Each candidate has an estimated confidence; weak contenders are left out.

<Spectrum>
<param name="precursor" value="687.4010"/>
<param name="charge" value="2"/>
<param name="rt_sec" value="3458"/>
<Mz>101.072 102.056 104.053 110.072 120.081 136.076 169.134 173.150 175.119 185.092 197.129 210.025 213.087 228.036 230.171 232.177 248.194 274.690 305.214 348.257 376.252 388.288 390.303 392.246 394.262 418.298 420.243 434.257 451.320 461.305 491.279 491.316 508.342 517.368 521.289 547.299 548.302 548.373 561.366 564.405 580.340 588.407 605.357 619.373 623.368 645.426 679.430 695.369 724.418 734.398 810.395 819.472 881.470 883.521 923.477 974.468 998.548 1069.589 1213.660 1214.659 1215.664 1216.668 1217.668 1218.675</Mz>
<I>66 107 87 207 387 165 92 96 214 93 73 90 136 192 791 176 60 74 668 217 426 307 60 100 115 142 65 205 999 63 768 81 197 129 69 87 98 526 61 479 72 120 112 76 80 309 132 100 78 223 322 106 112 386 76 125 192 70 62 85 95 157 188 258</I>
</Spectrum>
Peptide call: [TMTpro]-ADGFDLK[TMTpro] (near certain)
Monoisotopic mass: 1372.7848 Da
Matched intensity: 42%
Residues the ladder does not order: none
Interpreted peaks: 120.081: imm(F) | 305.214: intact tag | 348.257: a1 | 376.252: b1 | 451.320: y1 | 491.279: b2 | 548.302: b3 | 564.405: y2 | 679.430: y3 | 695.369: b4 | 810.395: b5 | 883.521: y5 | 923.477: b6 | 998.548: y6

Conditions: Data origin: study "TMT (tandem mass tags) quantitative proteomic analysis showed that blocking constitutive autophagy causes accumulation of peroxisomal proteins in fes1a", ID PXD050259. The analysed material came from Arabidopsis thaliana. The study asks how autophagy contributes to acquired thermotolerance in Arabidopsis lacking the HSP70 co-chaperone FES1a. atg7 and atg7 fes1a seedlings were heat-acclimated, exposed to lethal heat stress and allowed to recover for 24 h, with unstressed seedlings as controls, in three biological replicates. Proteomes were compared by TMT quantitative proteomics. Recorded for this sample: material: seedlings; medium: MS solid medium. Proteolytic enzyme: trypsin. The instrument was Q Exactive HF, and the fragmentation method was HCD.